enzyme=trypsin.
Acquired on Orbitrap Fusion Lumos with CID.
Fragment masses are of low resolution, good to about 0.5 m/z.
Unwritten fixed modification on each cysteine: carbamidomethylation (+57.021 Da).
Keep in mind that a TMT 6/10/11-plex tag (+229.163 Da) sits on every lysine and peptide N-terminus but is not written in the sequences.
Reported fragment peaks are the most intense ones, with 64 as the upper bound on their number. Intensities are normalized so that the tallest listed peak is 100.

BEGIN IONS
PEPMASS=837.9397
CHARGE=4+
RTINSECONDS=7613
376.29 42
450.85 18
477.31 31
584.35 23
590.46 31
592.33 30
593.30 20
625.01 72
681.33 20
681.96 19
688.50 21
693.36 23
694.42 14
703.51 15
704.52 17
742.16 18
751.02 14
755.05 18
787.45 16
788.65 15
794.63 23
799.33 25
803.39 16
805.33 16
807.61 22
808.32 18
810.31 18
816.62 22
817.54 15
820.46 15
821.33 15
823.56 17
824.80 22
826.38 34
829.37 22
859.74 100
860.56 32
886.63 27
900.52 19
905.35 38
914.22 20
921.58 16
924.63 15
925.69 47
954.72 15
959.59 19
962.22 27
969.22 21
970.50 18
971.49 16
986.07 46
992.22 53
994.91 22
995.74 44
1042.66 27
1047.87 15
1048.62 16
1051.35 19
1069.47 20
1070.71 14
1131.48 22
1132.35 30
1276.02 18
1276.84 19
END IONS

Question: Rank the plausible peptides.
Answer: SENQVLGQYIENLMSASSVFQTTDTK 0.99

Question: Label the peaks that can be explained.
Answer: 376.29 y(1); 477.31 y(2); 592.33 y(3); 625.01 b(9)^2+; 693.36 y(4); 751.02 y(12)^2+; 787.45 b(5); 816.62 y(13)^2+; 859.74 b(13)^2+; 900.52 b(6); 959.59 b(15)-18^2+; 1051.35 y(17)^2+; 1069.47 y(7); 1132.35 y(18)^2+

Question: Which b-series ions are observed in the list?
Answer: b5, b6, b9 and b13.

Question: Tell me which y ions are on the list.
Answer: y1, y2, y3, y4, y7, y12, y13, y17 and y18.

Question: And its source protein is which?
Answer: Short coiled-coil protein (SCOC, Q9UIL1), residues 130 to 155.

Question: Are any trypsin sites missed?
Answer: Zero missed sites.